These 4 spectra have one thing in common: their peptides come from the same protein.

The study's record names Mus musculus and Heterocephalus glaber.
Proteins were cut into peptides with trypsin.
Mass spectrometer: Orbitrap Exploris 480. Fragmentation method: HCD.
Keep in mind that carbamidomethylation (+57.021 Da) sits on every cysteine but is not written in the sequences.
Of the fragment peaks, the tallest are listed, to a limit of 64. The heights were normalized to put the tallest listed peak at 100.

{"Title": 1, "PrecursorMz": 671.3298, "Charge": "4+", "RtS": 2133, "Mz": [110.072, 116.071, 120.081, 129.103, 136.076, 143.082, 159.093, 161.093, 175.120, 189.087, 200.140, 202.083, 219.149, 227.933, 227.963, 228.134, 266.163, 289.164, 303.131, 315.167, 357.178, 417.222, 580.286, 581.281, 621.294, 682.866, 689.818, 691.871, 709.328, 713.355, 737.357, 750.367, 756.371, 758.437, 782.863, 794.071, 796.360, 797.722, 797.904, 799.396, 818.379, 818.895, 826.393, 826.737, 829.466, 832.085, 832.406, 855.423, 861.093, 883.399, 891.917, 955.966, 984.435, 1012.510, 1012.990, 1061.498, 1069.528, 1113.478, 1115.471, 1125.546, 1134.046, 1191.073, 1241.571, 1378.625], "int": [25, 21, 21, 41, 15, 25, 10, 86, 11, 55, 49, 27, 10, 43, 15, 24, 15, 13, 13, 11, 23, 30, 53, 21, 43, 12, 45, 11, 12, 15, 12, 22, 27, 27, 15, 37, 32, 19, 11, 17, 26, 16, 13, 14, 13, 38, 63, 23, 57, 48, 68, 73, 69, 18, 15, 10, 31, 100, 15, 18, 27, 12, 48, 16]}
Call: TSNLENIKFAWHKETSSEYQNR
Reliability: high
Fragment assignments: imm. H (110.072), imm. F (120.081), imm. Y (136.076), imm. W (159.093), a2 (161.093), y1 (175.120), b2 (189.087), NL-CO internal (200.140), SN internal (202.083), NL internal (228.134), HK internal (266.163), y2 (289.164), b3 (303.131), SNL internal (315.167), NLE internal (357.178), y3 (417.222), y4 (580.286), WHKE internal (581.281), y10^2 (621.294), y11^2 (689.818), y5 (709.328), y17^3 (713.355), y18^3 (756.371), y12^2 (782.863), y19^3 (794.071), y6 (796.360), y13^2 (818.379), y20^3 (832.085), y21^3 (861.093), y7 (883.399), y14^2 (891.917), y15^2 (955.966), y8 (984.435), y16^2 (1012.510), y17^2 (1069.528), y9 (1113.478), y18-NH3^2 (1125.546), y18^2 (1134.046), y10 (1241.571), y11 (1378.625)

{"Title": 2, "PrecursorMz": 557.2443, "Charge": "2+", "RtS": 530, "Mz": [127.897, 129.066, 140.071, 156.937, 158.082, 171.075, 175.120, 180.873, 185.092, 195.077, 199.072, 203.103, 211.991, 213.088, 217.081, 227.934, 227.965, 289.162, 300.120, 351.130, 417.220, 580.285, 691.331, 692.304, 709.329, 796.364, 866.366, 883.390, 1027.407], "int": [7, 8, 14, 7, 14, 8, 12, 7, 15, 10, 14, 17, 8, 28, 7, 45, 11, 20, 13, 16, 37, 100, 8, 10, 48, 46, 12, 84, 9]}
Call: ETSSEYQNR
Reliability: high
Fragment assignments: y1 (175.120), SE-H2O internal (199.072), a2 (203.103), b2-H2O (213.088), SE internal (217.081), y2 (289.162), b3-H2O (300.120), y3 (417.220), y4 (580.285), y5-NH3 (692.304), y5 (709.329), y6 (796.364), y7-NH3 (866.366), y7 (883.390)

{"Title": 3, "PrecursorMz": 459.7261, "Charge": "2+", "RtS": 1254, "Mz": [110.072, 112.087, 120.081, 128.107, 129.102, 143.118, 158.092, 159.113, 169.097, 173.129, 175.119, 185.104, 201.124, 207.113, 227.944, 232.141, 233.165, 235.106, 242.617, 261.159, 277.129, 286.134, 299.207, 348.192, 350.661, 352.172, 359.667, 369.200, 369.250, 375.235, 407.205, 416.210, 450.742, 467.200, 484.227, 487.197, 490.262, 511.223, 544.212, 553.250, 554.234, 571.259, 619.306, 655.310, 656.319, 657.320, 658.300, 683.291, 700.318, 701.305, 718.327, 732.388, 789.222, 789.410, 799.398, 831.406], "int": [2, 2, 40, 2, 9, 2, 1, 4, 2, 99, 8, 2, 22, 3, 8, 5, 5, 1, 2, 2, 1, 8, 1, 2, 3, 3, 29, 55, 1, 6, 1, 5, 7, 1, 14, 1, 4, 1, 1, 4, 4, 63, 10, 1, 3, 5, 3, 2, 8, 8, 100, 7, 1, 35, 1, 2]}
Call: SLFSDHGR
Reliability: high
Fragment assignments: imm. H (110.072), imm. R-NH3 (112.087), imm. F (120.081), y1-NH3 (158.092), a2 (173.129), y1 (175.119), b2 (201.124), FS-CO internal (207.113), y2 (232.141), LF-CO internal (233.165), FS internal (235.106), y4^2 (242.617), LF internal (261.159), y5-H2O^2 (277.129), y5^2 (286.134), b3 (348.192), y6-H2O^2 (350.661), y3-NH3 (352.172), y6^2 (359.667), y3 (369.200), y7-H2O^2 (407.205), y7^2 (416.210), y4-NH3 (467.200), y4 (484.227), FSDH internal (487.197), y5-H2O (553.250), y5-NH3 (554.234), y5 (571.259), y6-H2O (700.318), y6-NH3 (701.305), y6 (718.327), y7 (831.406)
Looks chimeric with: KGIEDSLR, 2+, precursor 459.26. Ions: b3 (299.207), y3 (375.235), y4 (490.262), y5 (619.306), y6 (732.388), y7 (789.410)

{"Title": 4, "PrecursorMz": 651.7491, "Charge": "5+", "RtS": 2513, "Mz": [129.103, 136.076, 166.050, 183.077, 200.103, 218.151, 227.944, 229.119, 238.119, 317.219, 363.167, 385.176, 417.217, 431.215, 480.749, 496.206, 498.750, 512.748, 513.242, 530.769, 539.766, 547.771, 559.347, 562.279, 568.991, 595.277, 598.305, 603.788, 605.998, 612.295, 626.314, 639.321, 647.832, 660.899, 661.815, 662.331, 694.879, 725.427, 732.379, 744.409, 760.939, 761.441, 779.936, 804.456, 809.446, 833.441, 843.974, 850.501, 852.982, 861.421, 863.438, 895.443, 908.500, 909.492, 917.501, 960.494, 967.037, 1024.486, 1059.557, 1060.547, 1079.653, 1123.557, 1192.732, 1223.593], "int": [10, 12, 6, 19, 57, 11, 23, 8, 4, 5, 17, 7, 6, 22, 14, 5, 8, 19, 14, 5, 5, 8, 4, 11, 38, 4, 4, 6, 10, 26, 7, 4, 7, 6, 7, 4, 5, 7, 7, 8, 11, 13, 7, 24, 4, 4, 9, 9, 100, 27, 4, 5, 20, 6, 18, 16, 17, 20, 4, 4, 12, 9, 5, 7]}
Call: AQYPGVHINNEVVEPSAEQITKYKELVAK
Reliability: high
Fragment assignments: y1-H2O (129.103), imm. Y (136.076), b2-NH3 (183.077), b2 (200.103), y2 (218.151), EV internal (229.119), y3 (317.219), b3 (363.167), EPSA internal (385.176), YPGV internal (417.217), b10^2 (547.771), y5 (559.347), y15^3 (568.991), b6-H2O (598.305), b11-NH3^2 (603.788), b11^2 (612.295), PSAEQI internal (626.314), y11^2 (660.899), y12^2 (725.427), y13^2 (760.939), y13^2 iso1 (761.441), y14^2 (804.456), y15-H2O^2 (843.974), y7 (850.501), y15^2 (852.982), y16-H2O^2 (908.500), y16^2 (917.501), y17^2 (967.037), y9 (1079.653), y10 (1192.732), b11 (1223.593)

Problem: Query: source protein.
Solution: Histamine N-methyltransferase (Hnmt, A0AAX6RA49, Heterocephalus glaber).

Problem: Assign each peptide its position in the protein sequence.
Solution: SLFSDHGR (19-26), AQYPGVHINNEVVEPSAEQITKYKELVAK (88-116), TSNLENIKFAWHKETSSEYQNR (117-138), ETSSEYQNR (130-138).

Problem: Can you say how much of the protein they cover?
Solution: Residue count: 59 covered of 304 total (19%).